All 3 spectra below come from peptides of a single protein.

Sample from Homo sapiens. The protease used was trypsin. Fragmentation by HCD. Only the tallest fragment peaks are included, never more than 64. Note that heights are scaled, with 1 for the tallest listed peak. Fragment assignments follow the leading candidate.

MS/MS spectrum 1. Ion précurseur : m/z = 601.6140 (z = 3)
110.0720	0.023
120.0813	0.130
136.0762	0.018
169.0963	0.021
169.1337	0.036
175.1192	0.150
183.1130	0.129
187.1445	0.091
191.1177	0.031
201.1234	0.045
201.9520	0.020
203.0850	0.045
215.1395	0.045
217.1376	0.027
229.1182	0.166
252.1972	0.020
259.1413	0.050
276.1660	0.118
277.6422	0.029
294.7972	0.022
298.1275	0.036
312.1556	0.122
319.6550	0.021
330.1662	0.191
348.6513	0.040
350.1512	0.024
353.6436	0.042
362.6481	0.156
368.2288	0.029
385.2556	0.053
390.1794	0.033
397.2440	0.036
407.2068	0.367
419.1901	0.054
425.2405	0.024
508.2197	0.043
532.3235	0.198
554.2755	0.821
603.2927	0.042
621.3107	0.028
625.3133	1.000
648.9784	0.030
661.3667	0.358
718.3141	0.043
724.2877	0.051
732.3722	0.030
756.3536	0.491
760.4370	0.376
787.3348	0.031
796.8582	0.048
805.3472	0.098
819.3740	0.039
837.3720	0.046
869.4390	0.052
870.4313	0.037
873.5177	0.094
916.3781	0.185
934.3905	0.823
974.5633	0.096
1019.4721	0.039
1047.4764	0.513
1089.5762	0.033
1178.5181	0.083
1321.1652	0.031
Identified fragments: y1+ +R (175.1192), y2+ +T (276.1660), y3+ +M (407.2068), y4+ +F (554.2755), y4++ (277.6422), y5+ +A (625.3133), y6+ +M (756.3536), y7+ +L (869.4390), y14++ (796.8582), b6+ (603.2927), b7+ +D (718.3141), b8+ +S (805.3472), b9+ +E (934.3905), b10+ +L (1047.4764), b11+ +M (1178.5181), y2-NH3+ (259.1413), y3-NH3+ (390.1794), b8-H2O+ (787.3348), b9-H2O+ (916.3781), a2+ (183.1130), int(PA) (169.0963), int(MA) (203.0850), int(SEL-H2O) (312.1556), int(SEL) (330.1662), int(MAF) (350.1512), immonium H (110.0720), immonium F (120.0813)
Call: [Gln->pyro-Glu]-QVPASHDSELMAFMTR
Estimated confidence: very high
Also possible: none

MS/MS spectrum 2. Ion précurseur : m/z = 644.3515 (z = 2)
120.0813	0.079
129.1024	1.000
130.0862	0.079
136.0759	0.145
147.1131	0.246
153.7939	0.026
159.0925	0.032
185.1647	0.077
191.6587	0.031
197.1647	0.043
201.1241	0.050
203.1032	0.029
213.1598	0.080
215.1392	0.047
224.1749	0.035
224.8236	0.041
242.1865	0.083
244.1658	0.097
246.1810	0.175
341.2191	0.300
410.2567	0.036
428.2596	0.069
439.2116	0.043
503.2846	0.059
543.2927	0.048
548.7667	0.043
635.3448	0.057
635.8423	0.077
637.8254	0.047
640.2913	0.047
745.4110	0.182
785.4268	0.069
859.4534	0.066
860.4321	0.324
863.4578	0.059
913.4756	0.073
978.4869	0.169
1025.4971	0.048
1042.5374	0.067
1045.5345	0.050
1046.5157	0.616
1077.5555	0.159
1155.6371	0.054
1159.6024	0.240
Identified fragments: y1+ +K (147.1131), y2+ +V (246.1810), y4+ +QQ[Deamidated] (503.2846), y6+ +LE (745.4110), y7+ +D (860.4321), y8+ +W (1046.5157), y9+ +L (1159.6024), b2+ +KL (242.1865), b4+ +WD (543.2927), b6+ +LE (785.4268), b7+ +Q (913.4756), y1-H2O+ (129.1024), y1-NH3+ (130.0862), b2-H2O+ (224.1749), b3-H2O+ (410.2567), b8-NH3+ (1025.4971), parent-H2O++ (635.3448), parent-NH3++ (635.8423), immonium W (159.0925)
Call: KLWDLEQQ[Deamidated]VK
Estimated confidence: high
Also possible: none

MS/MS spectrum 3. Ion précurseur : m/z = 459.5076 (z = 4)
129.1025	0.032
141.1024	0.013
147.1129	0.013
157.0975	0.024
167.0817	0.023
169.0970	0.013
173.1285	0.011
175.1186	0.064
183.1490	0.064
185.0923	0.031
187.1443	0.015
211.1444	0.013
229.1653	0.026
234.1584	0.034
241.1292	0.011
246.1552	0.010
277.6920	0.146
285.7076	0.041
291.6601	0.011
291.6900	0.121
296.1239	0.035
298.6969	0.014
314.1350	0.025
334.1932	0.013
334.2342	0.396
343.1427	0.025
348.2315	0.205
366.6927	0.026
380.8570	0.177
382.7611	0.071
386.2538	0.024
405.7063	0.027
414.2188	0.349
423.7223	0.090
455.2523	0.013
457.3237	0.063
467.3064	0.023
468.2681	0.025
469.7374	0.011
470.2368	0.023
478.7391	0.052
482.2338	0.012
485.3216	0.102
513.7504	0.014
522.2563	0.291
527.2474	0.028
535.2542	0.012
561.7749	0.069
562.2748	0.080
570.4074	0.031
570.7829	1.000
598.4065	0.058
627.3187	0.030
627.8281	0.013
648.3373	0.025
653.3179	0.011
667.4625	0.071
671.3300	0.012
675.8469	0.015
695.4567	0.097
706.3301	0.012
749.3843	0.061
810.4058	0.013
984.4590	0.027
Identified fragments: y1+ +R (175.1186), y7++ (414.2188), y8++ +E (478.7391), y9++ +S (522.2563), y10++ +P (570.7829), y10+++ (380.8570), y11++ +L (627.3187), y12++ +P (675.8469), b3+ +TRK (386.2538), b4+ +V (485.3216), b5++ +P (291.6900), b6+ +L (695.4567), b6++ (348.2315), y4-NH3+ (468.2681), y5-NH3++ (291.6601), y7-NH3+ (810.4058), y7-NH3++ (405.7063), y8-H2O++ (469.7374), y10-H2O++ (561.7749), y10-NH3++ (562.2748), b2-NH3+ (241.1292), b4-H2O+ (467.3064), b4-H2O++ (234.1584), a4+ (457.3237), a6+ (667.4625), parent-NH3++++ (455.2523), int(PS-CO) (157.0975), int(PS-H2O) (167.0817), int(PL-CO) (183.1490), int(PS) (185.0923), int(PL) (211.1444), int(PSE-H2O) (296.1239), int(PSE) (314.1350), int(PMN) (343.1427), int(PMNPGR) (653.3179)
Call: TRKVPLPSEPMNPGRR
Estimated confidence: very high
Also possible: none

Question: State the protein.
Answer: UBX domain-containing protein 11 (UBXN11, Q5T124).

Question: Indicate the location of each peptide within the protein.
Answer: TRKVPLPSEPMNPGRR (11-26), QVPASHDSELMAFMTR (66-81), KLWDLEQQVK (82-91).

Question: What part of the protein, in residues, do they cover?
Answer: Out of 520 residues, 42; that is 8%.